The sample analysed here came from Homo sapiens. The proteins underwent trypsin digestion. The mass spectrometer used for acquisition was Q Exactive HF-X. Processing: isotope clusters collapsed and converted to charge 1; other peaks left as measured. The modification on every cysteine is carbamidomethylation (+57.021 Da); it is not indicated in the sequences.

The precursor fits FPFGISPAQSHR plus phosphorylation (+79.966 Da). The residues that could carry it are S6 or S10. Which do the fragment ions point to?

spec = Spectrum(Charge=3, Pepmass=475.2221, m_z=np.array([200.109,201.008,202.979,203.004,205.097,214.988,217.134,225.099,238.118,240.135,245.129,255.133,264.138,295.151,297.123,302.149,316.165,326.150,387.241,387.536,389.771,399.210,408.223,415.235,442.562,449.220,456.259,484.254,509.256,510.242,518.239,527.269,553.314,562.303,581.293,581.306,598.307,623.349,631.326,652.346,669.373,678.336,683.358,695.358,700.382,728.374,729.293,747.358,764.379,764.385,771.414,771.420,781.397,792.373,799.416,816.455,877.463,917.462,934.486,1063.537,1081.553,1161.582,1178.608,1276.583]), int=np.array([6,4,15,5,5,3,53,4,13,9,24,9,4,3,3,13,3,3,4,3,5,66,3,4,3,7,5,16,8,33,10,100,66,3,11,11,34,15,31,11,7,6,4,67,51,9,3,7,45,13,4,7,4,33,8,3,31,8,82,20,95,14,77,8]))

y3 at 399.210, y4 at 527.269 and y6 at 695.358 can be matched with the modification on S6, but not with it on S10. site: S6 | peptide: FPFGIS(ph)PAQSHR.

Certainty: 0.99
Peak assignments: 527.269 is y4; 1081.553 is y10-H3PO4; 934.486 is y9-H3PO4; 1178.608 is y11-H3PO4; 695.358 is y6; 399.210 is y3; 217.134 is a2; 764.379 is y7-H3PO4; 598.307 is y5; 510.242 is y4-NH3; 877.463 is y8-H3PO4; 631.326 is b6-H3PO4; 245.129 is b2; 302.149 is internal-PFG; 728.374 is b7-H3PO4; 255.133 is y4-H2O++; 1276.583 is y11; 799.416 is b8-H3PO4; 509.256 is y4-H2O; 449.220 is b4; 678.336 is y6-NH3; 200.109 is y3++; 205.097 is internal-FG; 415.235 is internal-PFGI; 225.099 is internal-SH; 264.138 is y4++; 295.151 is y2-NH3; 442.562 is parent-H3PO4+++; 562.303 is b5